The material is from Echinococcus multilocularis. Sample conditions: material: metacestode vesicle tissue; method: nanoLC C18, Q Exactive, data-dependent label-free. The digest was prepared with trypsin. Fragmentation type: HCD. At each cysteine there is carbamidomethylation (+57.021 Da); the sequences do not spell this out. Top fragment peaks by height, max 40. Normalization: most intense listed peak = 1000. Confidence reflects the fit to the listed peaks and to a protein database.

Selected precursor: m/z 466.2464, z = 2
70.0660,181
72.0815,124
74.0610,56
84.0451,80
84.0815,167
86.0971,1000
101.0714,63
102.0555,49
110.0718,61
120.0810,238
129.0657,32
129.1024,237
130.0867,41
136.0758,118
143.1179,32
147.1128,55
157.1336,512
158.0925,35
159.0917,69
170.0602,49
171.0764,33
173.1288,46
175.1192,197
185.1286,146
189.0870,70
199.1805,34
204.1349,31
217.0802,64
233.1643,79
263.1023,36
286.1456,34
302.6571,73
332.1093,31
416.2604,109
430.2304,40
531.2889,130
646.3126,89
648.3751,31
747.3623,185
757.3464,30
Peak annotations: imm. L/I (86.0971), a2 (157.1336), y1 (175.1192), y6 (747.3623), b2 (185.1286), y4 (531.2889), y3 (416.2604), y5 (646.3126), imm. Q-NH3 (84.0451), internal TD-CO (189.0870), internal TD (217.0802), imm. Q (101.0714), imm. T (74.0610), y1-NH3 (158.0925), internal TDD (332.1093)
Peptide matches:
1) ALTDDLQR: 99%
PTMs: none | Elemental formula: C38H66N12O15 | Calculated mass: 930.4771 Da | Precursor mass error: +1.3 ppm | Explained intensity: 59% | Source protein: Paramyosin (EmuJ_000763300, A0A068YCY6) | Neutral mass: 930.478 Da